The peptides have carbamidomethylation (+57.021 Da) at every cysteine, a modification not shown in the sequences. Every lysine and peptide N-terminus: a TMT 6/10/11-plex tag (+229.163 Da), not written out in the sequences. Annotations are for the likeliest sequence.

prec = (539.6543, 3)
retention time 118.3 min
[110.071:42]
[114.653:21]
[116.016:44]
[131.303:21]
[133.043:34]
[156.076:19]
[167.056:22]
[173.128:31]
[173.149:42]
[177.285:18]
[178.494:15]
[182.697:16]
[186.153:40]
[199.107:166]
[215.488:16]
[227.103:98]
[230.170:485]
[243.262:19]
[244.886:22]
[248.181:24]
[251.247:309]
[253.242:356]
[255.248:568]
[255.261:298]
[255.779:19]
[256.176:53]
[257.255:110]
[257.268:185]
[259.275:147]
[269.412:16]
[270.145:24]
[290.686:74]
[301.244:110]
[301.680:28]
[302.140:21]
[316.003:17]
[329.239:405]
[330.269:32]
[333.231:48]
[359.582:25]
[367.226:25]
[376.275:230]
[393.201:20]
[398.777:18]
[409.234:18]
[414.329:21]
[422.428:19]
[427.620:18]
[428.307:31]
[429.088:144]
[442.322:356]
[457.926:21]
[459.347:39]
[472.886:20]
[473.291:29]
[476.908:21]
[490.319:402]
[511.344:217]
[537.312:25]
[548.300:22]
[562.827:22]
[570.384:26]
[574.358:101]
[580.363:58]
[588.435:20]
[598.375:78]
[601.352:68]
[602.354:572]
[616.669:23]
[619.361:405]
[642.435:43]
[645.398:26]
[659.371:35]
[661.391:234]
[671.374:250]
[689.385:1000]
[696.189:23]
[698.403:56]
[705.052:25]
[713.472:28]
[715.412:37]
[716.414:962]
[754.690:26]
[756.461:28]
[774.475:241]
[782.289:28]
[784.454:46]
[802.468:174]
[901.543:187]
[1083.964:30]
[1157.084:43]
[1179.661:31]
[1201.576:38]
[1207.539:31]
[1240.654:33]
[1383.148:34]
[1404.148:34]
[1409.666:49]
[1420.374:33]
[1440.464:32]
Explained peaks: b4 689.385, y4 716.414, b3 602.354, whole tag 230.170, b1 329.239, y3 619.361, y2 490.319, b2 442.322, b4-H2O 671.374, a5 774.475, a4 661.391, y1 376.275, b6 901.543, b5 802.468, PE-CO internal 199.107, a1 301.244, a3 574.358, PE internal 227.103, y3-H2O 601.352, y4-H2O 698.403, b5-H2O 784.454, Imm-C(cam) 133.043, y2-NH3 473.291, a2 414.329
Rank 1: VLCSIVPENK
Est. probability: 0.99
Calculated mass: 1615.9373 Da
Matched intensity: 61%
Bonds covered: 9 of 9
Protein match: Carotenoid-cleaving dioxygenase, mitochondrial (A0A3Q2DIA0)
Protein positions: 241-250
Organism: Cyprinodon variegatus
Order not fixed by the main ion series: none

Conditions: The sample derives from Cyprinodon variegatus. Sample conditions: run type: fraction series; material: liver; sex: male; TMT mix: 5 ethinyl estradiol 100 ng/L pools and 5 solvent control (DMSO) pools; time: 7 days exposure. Cleaved with trypsin. Which instrument? LTQ Orbitrap Elite.